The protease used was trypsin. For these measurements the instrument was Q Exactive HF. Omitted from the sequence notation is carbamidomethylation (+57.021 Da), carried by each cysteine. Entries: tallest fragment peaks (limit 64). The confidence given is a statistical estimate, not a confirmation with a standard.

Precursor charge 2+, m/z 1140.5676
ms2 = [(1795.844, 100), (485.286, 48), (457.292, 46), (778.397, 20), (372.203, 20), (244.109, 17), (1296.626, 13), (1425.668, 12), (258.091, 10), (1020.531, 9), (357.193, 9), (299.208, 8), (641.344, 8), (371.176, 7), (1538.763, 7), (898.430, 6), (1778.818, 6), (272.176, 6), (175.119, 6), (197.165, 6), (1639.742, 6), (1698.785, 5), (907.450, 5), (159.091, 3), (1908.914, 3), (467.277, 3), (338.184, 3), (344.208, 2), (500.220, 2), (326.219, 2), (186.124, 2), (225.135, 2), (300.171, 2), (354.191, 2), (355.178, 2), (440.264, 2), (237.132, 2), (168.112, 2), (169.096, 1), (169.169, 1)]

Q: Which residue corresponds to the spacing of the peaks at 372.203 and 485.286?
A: The gap equals 113.083 and corresponds to leucine or isoleucine (L/I), which has a residue mass of 113.084.

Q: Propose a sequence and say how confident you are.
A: {"KGWIPCLEFELEHGFVYR": "near certain, 99%"}

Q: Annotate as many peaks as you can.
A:
mz,ion
1795.844,y14
485.286,b4
457.292,a4
778.397,y6
372.203,b3
244.109,internal-GW
1296.626,y10
1425.668,y11
258.091,internal-PC
1020.531,y8
357.193,internal-GWI
641.344,y5
371.176,internal-IPC
1538.763,y12
898.430,y14^2
1778.818,y14-NH3
272.176,internal-WI-CO
175.119,y1
1698.785,y13
907.450,y7
159.091,immonium W
1908.914,y15
467.277,b4-H2O
338.184,y2
344.208,a3
500.220,internal-PCLE
186.124,b2
300.171,internal-WI
354.191,b3-H2O
355.178,b3-NH3
168.112,b2-H2O
169.096,b2-NH3